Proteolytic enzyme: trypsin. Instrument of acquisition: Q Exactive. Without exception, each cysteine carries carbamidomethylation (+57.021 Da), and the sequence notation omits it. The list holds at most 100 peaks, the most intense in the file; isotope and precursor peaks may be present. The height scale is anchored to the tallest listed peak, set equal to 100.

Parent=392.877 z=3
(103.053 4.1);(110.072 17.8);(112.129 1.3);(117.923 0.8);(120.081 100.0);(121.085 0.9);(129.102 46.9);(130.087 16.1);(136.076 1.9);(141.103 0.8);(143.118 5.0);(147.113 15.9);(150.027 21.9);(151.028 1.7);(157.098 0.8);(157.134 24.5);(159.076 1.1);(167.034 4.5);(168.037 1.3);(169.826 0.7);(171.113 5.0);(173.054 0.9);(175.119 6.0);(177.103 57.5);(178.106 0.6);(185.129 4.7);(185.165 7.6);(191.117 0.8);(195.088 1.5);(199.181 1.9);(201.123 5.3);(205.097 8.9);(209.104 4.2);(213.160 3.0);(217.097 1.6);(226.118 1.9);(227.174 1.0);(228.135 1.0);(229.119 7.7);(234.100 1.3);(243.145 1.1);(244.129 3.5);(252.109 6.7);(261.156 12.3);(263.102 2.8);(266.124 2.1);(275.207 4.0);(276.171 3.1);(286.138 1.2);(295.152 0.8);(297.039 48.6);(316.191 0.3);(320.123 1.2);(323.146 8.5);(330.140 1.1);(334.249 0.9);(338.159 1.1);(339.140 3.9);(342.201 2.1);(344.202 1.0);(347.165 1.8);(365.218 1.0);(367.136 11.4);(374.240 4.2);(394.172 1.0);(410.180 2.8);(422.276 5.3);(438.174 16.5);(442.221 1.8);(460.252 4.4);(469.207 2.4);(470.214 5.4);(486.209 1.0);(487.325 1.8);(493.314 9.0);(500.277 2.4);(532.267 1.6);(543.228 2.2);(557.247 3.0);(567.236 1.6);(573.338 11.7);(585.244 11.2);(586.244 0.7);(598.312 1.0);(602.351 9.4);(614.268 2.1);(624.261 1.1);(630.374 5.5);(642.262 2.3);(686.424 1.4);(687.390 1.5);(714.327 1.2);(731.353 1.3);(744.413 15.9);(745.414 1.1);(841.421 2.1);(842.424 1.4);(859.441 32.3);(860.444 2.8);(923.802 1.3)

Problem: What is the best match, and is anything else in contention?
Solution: LGFDGGHAFKK, 0.99

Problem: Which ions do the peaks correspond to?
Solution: 110.072 = imm H, 120.081 = imm F, 121.085 = imm F+i, 129.102 = y1-18, 130.087 = y1-17, 143.118 = a2, 147.113 = y1, 171.113 = b2, 252.109 = int(GGH), 266.124 = int(GHA), 275.207 = y2, 320.123 = int(GFD), 323.146 = int(GGHA), 344.202 = y6(2+), 367.136 = int(DGGH), 422.276 = y3, 493.314 = y4, 532.267 = y10(2+), 630.374 = y5, 687.390 = y6, 744.413 = y7, 745.414 = y7+i, 841.421 = y8-18, 842.424 = y8-18+i, 859.441 = y8, 860.444 = y8+i

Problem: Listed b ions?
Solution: b2.

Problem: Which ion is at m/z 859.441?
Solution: The signal at m/z 859.441 is annotated y8: the last 8 residues (DGGHAFKK), charge 1+.